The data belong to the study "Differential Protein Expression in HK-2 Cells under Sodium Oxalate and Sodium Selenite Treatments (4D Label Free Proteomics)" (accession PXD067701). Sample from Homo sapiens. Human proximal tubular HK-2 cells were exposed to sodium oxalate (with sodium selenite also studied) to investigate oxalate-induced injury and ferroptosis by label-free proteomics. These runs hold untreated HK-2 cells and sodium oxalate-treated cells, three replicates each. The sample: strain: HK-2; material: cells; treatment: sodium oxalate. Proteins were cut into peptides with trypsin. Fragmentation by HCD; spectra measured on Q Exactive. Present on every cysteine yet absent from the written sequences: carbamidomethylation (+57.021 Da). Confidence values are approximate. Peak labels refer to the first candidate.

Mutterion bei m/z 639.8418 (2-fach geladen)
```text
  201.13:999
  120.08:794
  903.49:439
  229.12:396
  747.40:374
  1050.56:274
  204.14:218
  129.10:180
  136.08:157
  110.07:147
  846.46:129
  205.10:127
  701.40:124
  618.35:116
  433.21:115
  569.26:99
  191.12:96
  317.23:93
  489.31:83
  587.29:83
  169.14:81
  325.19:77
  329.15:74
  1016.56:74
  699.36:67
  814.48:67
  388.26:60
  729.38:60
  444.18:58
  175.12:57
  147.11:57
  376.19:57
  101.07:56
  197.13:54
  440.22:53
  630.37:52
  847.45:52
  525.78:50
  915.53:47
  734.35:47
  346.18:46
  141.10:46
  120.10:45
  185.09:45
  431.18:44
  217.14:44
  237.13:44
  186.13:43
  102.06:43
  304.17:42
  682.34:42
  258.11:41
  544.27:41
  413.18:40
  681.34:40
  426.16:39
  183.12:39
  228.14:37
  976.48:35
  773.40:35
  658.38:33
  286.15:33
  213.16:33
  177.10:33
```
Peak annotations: 102.06 -> imm E | 120.08 -> imm F | 129.10 -> y1-H2O | 147.11 -> y1 | 177.10 -> int(FG-CO) | 186.13 -> y2-H2O | 201.13 -> a2 | 204.14 -> y2 | 205.10 -> int(FG) | 229.12 -> b2 | 304.17 -> int(FGV) | 376.19 -> b3 | 388.26 -> y4 | 433.21 -> b4 | 489.31 -> y5 | 525.78 -> y10^2 | 618.35 -> y6 | 729.38 -> y7-H2O | 747.40 -> y7 | 846.46 -> y8 | 903.49 -> y9 | 1050.56 -> y10
Rank 1: DIFGVEETAIGK, 99%
Mods: none
Elemental formula: C57H91N13O20
Matched intensity: 65%
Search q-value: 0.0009
From protein: Splicing factor 3A subunit 1 (SF3A1, Q15459)
Location: 475-486
Precursor neutral mass: 1277.669 Da
Peptide ends: one end was not made by the enzyme